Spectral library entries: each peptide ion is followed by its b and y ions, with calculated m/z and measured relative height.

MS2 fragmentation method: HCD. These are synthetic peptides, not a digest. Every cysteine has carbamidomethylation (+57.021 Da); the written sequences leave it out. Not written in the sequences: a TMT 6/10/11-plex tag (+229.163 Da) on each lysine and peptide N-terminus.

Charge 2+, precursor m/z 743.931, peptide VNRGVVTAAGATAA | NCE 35
```
(161.09,13%) <y2>
(262.14,7%) <y3>
(329.24,6%) <b1>
(478.30,12%) <b7²⁺>
(513.82,24%) <b8²⁺>
(549.34,30%) <b9²⁺>
(577.85,100%) <b10²⁺>
(613.36,91%) <b11²⁺>
(663.89,69%) <b12²⁺>
(699.41,20%) <b13²⁺>
(755.47,4%) <b5>
(854.54,4%) <b6>
(955.59,3%) <b7>
(1026.63,7%) <b8>
(1097.66,7%) <b9>
(1154.68,10%) <b10>
(1158.62,2%) <y13>
(1225.72,11%) <b11>
(1326.77,2%) <b12>
```

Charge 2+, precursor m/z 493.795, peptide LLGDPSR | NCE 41
```
(175.12,39%) <y1>
(262.15,2%) <y2>
(343.25,21%) <b1>
(359.20,100%) <y3>
(456.34,9%) <b2>
(513.36,9%) <b3>
(531.25,1%) <y5>
(628.39,56%) <b4>
(644.34,2%) <y6>
```

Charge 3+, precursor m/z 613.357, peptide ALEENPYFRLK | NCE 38
```
(301.21,37%) <b1>
(323.23,4%) <y3²⁺>
(376.28,60%) <y1>
(396.77,7%) <y4²⁺>
(414.29,26%) <b2>
(489.36,56%) <y2>
(526.83,26%) <y6²⁺>
(543.33,47%) <b3>
(583.85,59%) <y7²⁺>
(648.37,30%) <y8²⁺>
(672.38,58%) <b4>
(675.36,29%) <b9²⁺>
(712.89,14%) <y9²⁺>
(769.43,42%) <y10²⁺>
(786.42,100%) <b5>
(1046.54,10%) <b7>
(1052.65,15%) <y6>
(1166.69,5%) <y7>
(1295.73,4%) <y8>
```

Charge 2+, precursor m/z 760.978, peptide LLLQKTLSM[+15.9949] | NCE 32
```
(166.05,6%) <y1>
(253.09,6%) <y2>
(343.25,44%) <b1>
(456.34,38%) <b2>
(527.87,24%) <b5²⁺>
(569.42,26%) <b3>
(578.40,47%) <b6²⁺>
(634.94,100%) <b7²⁺>
(678.45,88%) <b8²⁺>
(697.48,21%) <b4>
(824.47,9%) <y5>
(952.53,12%) <y6>
(1054.74,3%) <b5>
(1065.62,15%) <y7>
(1178.70,15%) <y8>
```